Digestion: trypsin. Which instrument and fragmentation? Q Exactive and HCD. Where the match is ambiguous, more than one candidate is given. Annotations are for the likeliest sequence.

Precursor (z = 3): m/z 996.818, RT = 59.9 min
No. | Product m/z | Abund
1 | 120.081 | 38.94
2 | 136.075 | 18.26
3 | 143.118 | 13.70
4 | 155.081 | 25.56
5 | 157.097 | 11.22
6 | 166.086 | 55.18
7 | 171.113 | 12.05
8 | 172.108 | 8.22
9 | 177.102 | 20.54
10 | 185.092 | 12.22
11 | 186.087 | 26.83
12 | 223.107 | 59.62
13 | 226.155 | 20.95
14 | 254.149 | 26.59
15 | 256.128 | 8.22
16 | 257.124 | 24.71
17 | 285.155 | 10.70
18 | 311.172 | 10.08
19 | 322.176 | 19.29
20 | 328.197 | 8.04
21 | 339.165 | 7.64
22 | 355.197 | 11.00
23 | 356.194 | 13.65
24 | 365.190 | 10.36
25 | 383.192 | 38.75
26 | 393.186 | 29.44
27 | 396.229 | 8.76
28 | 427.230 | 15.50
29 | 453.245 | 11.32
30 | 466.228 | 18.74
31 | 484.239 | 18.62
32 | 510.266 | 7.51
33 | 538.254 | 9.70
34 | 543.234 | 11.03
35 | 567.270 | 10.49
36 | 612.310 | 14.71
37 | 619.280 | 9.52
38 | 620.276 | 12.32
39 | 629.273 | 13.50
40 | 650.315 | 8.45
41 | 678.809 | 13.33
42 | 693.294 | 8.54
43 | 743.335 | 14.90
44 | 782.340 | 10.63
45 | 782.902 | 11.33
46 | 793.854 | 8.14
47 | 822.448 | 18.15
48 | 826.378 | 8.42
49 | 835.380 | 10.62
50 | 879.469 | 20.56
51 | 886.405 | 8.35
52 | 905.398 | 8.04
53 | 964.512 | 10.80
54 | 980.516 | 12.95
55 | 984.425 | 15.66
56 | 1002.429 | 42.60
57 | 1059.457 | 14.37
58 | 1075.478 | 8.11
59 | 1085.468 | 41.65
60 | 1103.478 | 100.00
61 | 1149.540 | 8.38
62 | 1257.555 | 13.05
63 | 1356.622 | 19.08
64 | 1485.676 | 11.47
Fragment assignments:
166.086  y1 +F
223.107  y2 +G
322.176  y3 +V
256.128  b3 +TPG
393.186  b4 +H
619.280  b6 +PE
782.340  b7 +Y
1002.429  b9 +GY
1103.478  b10 +T
1257.555  b12 +PG
629.273  b12²⁺
1356.622  b13 +V
678.809  b13²⁺
1485.676  b14 +E
743.335  b14²⁺
793.854  b15²⁺ +T
1149.540  b23²⁺
984.425  b9-H2O
1085.468  b10-H2O
543.234  b10-H2O²⁺
620.276  b12-H2O²⁺
835.380  b16-H2O²⁺
171.113  a2
365.190  a4
1075.478  a10
155.081  PG internal
157.097  GV internal
186.087  GQ internal
254.149  PGV internal
257.124  ANA internal
285.155  NAV internal
355.197  TPGV internal
356.194  LGQG internal
383.192  PGVE internal
453.245  PLGQG internal
484.239  PGVET internal
120.081  immonium F
136.075  immonium Y
Proposed sequence: TPGHPEYGYTPGVETTTGPLGQGIANAVGF [0.90]
Modifications: none
Formula: C134H198N34O44
Calculated mass: 2987.4301 Da
Intensity explained: 72%
Backbone bonds with an ion: 14 of 29
Order taken from the database: T1-G3, P5-E6, G8-Y9, P11-G12, T16-G23, I24-A27